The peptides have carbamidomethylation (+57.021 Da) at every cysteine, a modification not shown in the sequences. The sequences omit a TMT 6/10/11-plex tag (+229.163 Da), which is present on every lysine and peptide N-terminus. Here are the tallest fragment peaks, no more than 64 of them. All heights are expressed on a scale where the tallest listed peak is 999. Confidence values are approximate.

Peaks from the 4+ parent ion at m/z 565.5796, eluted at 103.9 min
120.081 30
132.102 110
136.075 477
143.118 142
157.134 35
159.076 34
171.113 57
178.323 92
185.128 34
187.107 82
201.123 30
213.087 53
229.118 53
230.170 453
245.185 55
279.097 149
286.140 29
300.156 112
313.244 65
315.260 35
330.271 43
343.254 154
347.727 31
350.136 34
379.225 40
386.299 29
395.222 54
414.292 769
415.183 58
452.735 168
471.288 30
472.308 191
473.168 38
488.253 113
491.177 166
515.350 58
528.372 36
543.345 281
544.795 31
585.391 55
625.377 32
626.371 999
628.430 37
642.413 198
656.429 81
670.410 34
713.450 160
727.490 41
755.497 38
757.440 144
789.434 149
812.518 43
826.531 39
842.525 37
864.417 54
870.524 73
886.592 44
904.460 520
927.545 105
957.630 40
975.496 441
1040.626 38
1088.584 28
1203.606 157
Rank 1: LAPDYDALDVANKIGII (very strong, 99%)
Calculated mass: 2258.2928 Da
Error: -1.5 ppm
Cleavages seen: 12 of 16
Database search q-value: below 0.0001
Protein match: Large ribosomal subunit protein uL23 (RPL23A, P62750)
Position in protein: 140-156
Organism: Homo sapiens
Peak assignments: y1+ at 132.10; y2+ at 245.19; y6+ at 886.59; y7+ at 957.63; b1+ at 343.25; b2+ at 414.29; b4+ at 626.37; b5+ at 789.43; b6+ at 904.46; b7+ at 975.50; b8+ at 1088.58; b9+ at 1203.61; a1+ at 315.26; a2+ at 386.30; VA-CO internal at 143.12; AL-CO internal at 157.13; VA internal at 171.11; AL internal at 185.13; LD-CO internal at 201.12; PD internal at 213.09; LD internal at 229.12; DY internal at 279.10; DVA internal at 286.14; DAL internal at 300.16; YDA internal at 350.14; DALD internal at 415.18; NK internal at 472.31; PDYD internal at 491.18; KIG internal at 528.37; ANK internal at 543.35; NKI internal at 585.39; VANK internal at 642.41; ANKI internal at 656.43; immonium Y at 136.08; tag ion at 230.17

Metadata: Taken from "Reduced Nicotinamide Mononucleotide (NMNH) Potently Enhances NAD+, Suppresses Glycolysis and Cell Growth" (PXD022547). Species of origin: Homo sapiens. The sample: material: cultured cells. Cleaved with trypsin. Fragmentation: HCD; instrument: Orbitrap Fusion Lumos.